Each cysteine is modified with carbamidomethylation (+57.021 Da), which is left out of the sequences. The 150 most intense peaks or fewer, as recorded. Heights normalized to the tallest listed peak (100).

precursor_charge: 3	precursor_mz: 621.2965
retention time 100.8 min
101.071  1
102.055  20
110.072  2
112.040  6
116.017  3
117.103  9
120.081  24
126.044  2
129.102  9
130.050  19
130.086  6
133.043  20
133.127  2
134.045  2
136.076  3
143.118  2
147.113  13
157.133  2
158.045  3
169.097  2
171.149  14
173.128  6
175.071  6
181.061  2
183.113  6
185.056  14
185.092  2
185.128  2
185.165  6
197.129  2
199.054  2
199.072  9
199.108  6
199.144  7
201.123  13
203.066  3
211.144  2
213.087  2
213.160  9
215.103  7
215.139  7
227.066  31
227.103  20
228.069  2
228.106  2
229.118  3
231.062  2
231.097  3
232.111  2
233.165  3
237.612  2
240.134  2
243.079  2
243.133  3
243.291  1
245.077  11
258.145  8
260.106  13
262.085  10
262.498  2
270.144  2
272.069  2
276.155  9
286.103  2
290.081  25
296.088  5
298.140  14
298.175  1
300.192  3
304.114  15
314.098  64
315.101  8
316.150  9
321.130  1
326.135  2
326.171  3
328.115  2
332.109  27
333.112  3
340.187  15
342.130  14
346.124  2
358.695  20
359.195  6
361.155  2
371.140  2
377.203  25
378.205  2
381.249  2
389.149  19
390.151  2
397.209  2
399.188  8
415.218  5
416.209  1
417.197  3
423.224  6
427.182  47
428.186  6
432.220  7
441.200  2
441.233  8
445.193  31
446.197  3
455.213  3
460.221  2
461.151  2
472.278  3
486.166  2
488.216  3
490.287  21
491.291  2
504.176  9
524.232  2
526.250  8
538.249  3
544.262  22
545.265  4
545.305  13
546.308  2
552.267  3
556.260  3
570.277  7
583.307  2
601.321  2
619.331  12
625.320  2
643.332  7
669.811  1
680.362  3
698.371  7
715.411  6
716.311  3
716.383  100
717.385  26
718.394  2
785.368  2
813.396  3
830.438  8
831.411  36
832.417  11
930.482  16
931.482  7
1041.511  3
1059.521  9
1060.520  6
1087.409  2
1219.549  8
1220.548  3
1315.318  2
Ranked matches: {"[+42.0106]-SDSLVVCEVDPELTEK": "99%"}
PTMs: acetylation on the N-terminus | Formula: C78H128N18O32S | Theoretical neutral mass: 1860.8663 Da | Precursor error: +0.7 ppm | Share of listed intensity explained: 84% | Bonds covered: 15 of 15 | Protein match: Glia maturation factor gamma (GMFG, O60234) | Neutral mass: 1860.868 Da
Peak identities:
102.055 a1
129.102 y1-H2O
130.050 b1
130.086 y1-NH3
133.043 immonium C(cam)
134.045 immonium C(cam) isotope
147.113 y1
171.149 int. VV-CO
173.128 int. SL-CO
175.071 int. DS-CO
183.113 int. SL-H2O
185.056 int. DS-H2O
185.092 int. DP-CO
185.165 int. LV-CO
197.129 int. LT-H2O
199.108 int. PE-CO
199.144 int. VV
201.123 int. SL
203.066 int. DS
213.087 int. DP
213.160 int. LV
215.103 int. VD
215.139 int. LT
227.066 b2-H2O
227.103 int. PE
228.069 b2-H2O isotope
228.106 int. PE isotope
229.118 int. EV
231.097 int. TE
232.111 int. VC-CO
243.133 int. EL
245.077 b2
258.145 y2-H2O
260.106 int. VC
262.085 int. CE-CO
272.069 int. CE-H2O
276.155 y2
290.081 int. CE
298.140 int. DSL-H2O
300.192 int. SLV
304.114 a3
314.098 b3-H2O
315.101 b3-H2O isotope
316.150 int. DSL
332.109 b3
333.112 b3 isotope
340.187 int. PEL
342.130 int. DPE
358.695 y6 2+
359.195 y3-H2O
371.140 int. VCE-H2O
377.203 y3
378.205 y3 isotope
389.149 int. VCE
390.151 int. VCE isotope
415.218 int. DSLV
416.209 y7 2+
417.197 a4
427.182 b4-H2O
428.186 b4-H2O isotope
441.200 int. EVDP
441.233 int. PELT
445.193 b4
446.197 b4 isotope
455.213 int. DPEL
472.278 y4-H2O
488.216 int. VVCE
490.287 y4
491.291 y4 isotope
504.176 int. CEVD
526.250 b5-H2O
544.262 b5
545.265 b5 isotope
570.277 int. PELTE
601.321 y5-H2O
619.331 y5
625.320 b6-H2O
643.332 b6
698.371 y6-H2O
716.383 y6
717.385 y6 isotope
718.394 y6 2nd isotope
813.396 y7-H2O
831.411 y7
832.417 y7 isotope
930.482 y8
931.482 y8 isotope
1041.511 y9-H2O
1059.521 y9
1060.520 y9 isotope
1219.549 y10
1220.548 y10 isotope

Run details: The sample is from Homo sapiens. Experimental condition: material: T lymphocyte nuclei; extract: TiO2 phosphopeptide enrichment; silac mix: resting vs IL-2 stimulated 5 min. Protein cleavage by trypsin. Peptide fragmentation: HCD.